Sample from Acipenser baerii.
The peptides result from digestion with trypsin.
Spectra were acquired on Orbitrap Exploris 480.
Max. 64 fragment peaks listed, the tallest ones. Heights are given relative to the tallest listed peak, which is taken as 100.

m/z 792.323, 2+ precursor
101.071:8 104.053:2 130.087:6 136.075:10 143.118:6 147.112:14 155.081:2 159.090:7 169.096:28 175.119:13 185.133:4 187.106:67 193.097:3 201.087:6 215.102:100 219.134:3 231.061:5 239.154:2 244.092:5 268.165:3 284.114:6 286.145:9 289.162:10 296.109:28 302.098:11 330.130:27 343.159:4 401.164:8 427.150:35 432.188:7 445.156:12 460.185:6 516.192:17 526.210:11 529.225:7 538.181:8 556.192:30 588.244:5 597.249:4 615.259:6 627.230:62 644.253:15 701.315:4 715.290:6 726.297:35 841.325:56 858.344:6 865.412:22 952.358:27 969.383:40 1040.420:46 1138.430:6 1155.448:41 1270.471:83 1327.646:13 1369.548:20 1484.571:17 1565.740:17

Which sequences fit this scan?
- VDVDDAQDVAEMC[+45.9877]K	confident

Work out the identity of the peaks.
101.071 is Imm-Q; 104.053 is Imm-M; 130.087 is y1-NH3; 147.112 is y1; 187.106 is a2; 201.087 is int. AE; 215.102 is b2; 231.061 is int. DD; 244.092 is int. QD; 296.109 is y2; 302.098 is int. DDA; 330.130 is int. DVD; 343.159 is int. QDV; 401.164 is int. VDDA; 427.150 is y3; 445.156 is int. DVDD; 526.210 is b5-H2O; 538.181 is y4-H2O; 556.192 is y4; 597.249 is b6-H2O; 615.259 is b6; 627.230 is y5; 726.297 is y6; 841.325 is y7; 858.344 is b8; 952.358 is y8-NH3; 969.383 is y8; 1040.420 is y9; 1138.430 is y10-NH3; 1155.448 is y10; 1270.471 is y11; 1369.548 is y12; 1484.571 is y13

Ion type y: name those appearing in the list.
y1, y2, y3, y4, y5, y6, y7, y8, y9, y10, y11, y12 and y13.

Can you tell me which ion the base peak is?
The ion b2 accounts for m/z 215.102: the first 2 residues (VD), charge 1+.

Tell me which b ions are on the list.
b2, b6 and b8.